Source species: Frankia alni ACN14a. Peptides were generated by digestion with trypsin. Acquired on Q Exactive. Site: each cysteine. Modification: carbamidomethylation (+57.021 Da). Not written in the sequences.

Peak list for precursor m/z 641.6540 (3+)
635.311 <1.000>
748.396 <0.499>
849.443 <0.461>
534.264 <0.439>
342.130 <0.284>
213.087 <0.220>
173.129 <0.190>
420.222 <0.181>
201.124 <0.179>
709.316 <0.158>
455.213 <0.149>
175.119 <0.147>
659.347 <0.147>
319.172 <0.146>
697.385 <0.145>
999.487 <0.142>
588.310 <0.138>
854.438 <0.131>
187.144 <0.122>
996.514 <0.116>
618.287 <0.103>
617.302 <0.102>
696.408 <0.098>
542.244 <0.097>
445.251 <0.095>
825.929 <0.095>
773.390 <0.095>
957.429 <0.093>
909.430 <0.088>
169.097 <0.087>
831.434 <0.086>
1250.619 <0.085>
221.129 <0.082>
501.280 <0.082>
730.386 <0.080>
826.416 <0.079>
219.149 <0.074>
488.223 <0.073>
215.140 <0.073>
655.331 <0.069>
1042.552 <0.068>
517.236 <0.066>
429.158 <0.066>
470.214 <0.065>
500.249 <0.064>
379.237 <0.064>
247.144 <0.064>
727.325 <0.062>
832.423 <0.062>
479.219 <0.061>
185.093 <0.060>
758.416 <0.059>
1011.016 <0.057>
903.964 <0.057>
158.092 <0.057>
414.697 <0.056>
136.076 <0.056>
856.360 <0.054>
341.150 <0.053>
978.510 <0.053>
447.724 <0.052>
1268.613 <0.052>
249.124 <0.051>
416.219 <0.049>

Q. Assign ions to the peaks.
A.
y1: 175.119
y3: 319.172
y4: 420.222
y5: 534.264
y6: 635.311
y7: 748.396
y8: 849.443
y9: 996.514
y13: 1268.613
b2: 201.124
b5: 542.244
b6: 655.331
y1-NH3: 158.092
y5-NH3: 517.236
y6-H2O: 617.302
y6-NH3: 618.287
y7-H2O: 730.386
y8-H2O: 831.434
y8-NH3: 832.423
y8-H2O 2+: 416.219
y9-H2O: 978.510
y13-H2O: 1250.619
b10-H2O: 909.430
a2: 173.129
int. SP: 185.093
int. TL-CO: 187.144
int. PD: 213.087
int. TL: 215.140
int. TF-CO: 221.129
int. TF: 249.124
int. PDE: 342.130
int. PDEL: 455.213

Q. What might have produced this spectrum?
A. ISPDELGGGTFTLTNTGSR, probability 99%

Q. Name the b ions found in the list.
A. b2, b5 and b6.

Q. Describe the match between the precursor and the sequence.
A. Theory gives m/z 641.6533; the error is then +1.1 ppm.

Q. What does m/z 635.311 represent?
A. m/z 635.311 represents y6, namely the last 6 residues (TNTGSR), charge 1+.